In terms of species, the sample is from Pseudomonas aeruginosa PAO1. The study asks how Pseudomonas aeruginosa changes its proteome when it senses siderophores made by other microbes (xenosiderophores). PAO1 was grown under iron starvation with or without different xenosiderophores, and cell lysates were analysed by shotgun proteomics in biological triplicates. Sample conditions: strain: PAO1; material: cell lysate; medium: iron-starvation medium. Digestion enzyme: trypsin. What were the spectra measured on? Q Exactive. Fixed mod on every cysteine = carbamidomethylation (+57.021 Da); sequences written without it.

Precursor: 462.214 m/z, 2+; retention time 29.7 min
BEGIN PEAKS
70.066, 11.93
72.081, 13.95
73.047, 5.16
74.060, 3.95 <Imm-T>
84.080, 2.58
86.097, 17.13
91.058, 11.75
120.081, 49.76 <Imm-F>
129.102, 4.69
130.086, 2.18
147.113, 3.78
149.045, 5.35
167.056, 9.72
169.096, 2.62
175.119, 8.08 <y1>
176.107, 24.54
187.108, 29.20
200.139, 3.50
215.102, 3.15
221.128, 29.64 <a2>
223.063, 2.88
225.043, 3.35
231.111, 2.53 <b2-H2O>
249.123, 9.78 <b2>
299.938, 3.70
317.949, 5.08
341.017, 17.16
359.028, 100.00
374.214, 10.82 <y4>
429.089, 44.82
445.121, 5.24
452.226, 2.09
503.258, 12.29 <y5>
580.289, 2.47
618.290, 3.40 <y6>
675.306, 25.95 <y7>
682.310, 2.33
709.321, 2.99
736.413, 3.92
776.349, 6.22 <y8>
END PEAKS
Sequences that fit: {"FTGDEGAAR": 0.99}
Elemental formula: C38H58N12O15; Calculated monoisotopic mass: 922.4145 Da; Explained intensity: 32%; Organism: Pseudomonas aeruginosa; Precursor neutral mass: 922.413 Da